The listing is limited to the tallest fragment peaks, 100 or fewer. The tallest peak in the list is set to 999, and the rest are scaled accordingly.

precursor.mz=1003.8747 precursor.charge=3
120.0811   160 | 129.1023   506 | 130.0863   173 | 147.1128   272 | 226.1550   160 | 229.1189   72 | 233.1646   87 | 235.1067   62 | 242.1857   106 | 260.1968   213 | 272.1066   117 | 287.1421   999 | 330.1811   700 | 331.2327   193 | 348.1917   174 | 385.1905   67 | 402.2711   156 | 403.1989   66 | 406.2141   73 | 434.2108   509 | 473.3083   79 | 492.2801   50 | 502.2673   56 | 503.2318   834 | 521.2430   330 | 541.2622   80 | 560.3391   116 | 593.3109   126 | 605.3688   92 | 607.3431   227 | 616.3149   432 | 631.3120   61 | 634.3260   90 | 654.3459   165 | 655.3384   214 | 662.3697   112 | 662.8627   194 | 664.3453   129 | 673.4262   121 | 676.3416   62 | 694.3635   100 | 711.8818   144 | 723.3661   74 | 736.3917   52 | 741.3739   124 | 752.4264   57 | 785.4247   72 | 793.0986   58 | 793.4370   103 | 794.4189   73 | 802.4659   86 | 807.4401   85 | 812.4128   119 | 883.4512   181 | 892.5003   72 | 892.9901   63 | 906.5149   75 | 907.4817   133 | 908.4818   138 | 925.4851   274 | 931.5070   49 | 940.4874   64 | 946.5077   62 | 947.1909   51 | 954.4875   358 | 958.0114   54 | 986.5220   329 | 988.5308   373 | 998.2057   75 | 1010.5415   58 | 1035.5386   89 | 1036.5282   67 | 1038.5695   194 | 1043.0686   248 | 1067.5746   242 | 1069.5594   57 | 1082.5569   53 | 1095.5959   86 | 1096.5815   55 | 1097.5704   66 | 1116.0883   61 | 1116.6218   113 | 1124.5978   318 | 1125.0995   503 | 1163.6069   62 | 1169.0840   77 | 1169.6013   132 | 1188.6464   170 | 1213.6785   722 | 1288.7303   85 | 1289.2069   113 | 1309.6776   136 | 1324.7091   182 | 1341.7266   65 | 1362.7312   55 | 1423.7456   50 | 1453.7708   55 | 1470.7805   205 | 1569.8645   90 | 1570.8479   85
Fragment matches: 147.1128: y1 +K; 260.1968: y2 +I; 331.2327: y3 +A; 402.2711: y4 +A; 473.3083: y5 +A; 560.3391: y6 +S; 673.4262: y7 +L; 802.4659: y8 +E; 931.5070: y9 +E; 988.5308: y10 +G; 1116.6218: y11 +K; 1213.6785: y12 +P; 607.3431: y12++; 1341.7266: y13 +Q; 1470.7805: y14 +E; 785.4247: y15++ +V; 892.5003: y17++ +TL; 958.0114: y18++ +M; 986.5220: y19++ +G; 1043.0686: y20++ +L; 1124.5978: y21++ +Y; 1188.6464: y22++ +K; 287.1421: b2 +[Acetyl]-ML; 434.2108: b3 +F; 521.2430: b4 +S; 634.3260: b5 +L; 925.4851: b7 +KY; 1038.5695: b8 +L; 1095.5959: b9 +G; 664.3453: b11++ +MT; 129.1023: y1-H2O; 130.0863: y1-NH3; 242.1857: y2-H2O; 1324.7091: y13-NH3; 662.3697: y13-H2O++; 662.8627: y13-NH3++; 1116.0883: y21-NH3++; 503.2318: b4-H2O; 616.3149: b5-H2O; 907.4817: b7-H2O; 1309.6776: b11-H2O; 655.3384: b11-H2O++; 1423.7456: b12-NH3; 711.8818: b12-H2O++; 406.2141: a3; 998.2057: precursor-NH3+++; 226.1550: internal PK; 229.1189: internal VE; 235.1067: internal FS; 330.1811: internal LFS-H2O; 348.1917: internal LFS; 403.1989: internal LGMT; 492.2801: internal SLKY; 541.2622: internal PKGEE; 654.3459: internal PKGEEL; 120.0811: immonium F; 908.4818: b7-H2O iso1; 1125.0995: y21++ iso1
Likeliest peptide: [Acetyl]-MLFSLKYLGMTLVEQPKGEELSAAAIK
Assignment confidence: 99%
Chemical formula: C137H225N31O40S2
Theoretical neutral mass: 3008.5967 Da
Error: +1.9 ppm
Precursor neutral mass: 3008.602 Da
Order taken from the database: M1-L2

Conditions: The biological source of the sample is Homo sapiens. Fragmentation: HCD.